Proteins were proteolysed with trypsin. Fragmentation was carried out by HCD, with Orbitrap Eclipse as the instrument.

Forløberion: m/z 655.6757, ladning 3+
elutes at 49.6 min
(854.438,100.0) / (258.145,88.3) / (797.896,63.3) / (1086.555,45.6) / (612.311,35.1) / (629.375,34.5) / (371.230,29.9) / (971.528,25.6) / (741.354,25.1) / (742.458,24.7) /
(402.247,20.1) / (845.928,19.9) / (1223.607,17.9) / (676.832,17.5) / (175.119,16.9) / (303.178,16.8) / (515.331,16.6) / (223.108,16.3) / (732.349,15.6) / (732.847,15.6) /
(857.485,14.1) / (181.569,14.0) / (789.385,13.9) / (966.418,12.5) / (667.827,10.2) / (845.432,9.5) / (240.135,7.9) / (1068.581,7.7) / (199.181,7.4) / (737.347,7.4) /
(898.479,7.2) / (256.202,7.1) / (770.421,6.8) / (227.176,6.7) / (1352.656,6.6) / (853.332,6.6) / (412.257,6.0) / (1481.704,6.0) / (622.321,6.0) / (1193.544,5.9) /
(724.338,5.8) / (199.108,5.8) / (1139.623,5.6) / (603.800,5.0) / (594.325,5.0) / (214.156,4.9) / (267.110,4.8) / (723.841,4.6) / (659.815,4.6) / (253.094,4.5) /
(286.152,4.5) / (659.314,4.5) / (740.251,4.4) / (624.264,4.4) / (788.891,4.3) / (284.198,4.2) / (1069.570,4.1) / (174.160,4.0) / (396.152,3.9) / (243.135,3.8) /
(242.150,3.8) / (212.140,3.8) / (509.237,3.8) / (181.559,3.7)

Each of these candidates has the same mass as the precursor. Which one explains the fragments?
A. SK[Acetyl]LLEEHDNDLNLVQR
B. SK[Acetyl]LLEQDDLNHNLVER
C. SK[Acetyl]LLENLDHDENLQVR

Which one? A, SK[Acetyl]LLEEHDNDLNLVQR. Matches among the b and y ions: 19 for A, 9 for B and 12 for C.

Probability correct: 99%
Peaks accounted for:
- 175.12: y1+
- 199.18: internal-LL-CO
- 227.18: internal-LL
- 240.14: b2-H2O+
- 243.14: internal-LE
- 253.09: internal-HD
- 256.20: internal-K[Acetyl]L-CO
- 258.15: b2+
- 267.11: internal-EH
- 284.20: internal-K[Acetyl]L
- 286.15: y2-NH3+
- 303.18: y2+
- 371.23: b3+
- 396.15: internal-EEH
- 402.25: y3+
- 509.24: internal-LEEH
- 515.33: y4+
- 603.80: y10-NH3++
- 612.31: y10++
- 629.38: y5+
- 659.82: b11-H2O++
- 667.83: y11-H2O++
- 676.83: y11++
- 732.35: y12-H2O++
- 732.85: y12-NH3++
- 741.35: y12++
- 742.46: y6+
- 788.89: y13-H2O++
- 789.39: y13-NH3++
- 797.90: y13++
- 845.43: y14-H2O++
- 845.93: y14-NH3++
- 854.44: y14++
- 857.49: y7+
- 971.53: y8+
- 1086.56: y9+
- 1223.61: y10+
- 1352.66: y11+
- 1481.70: y12+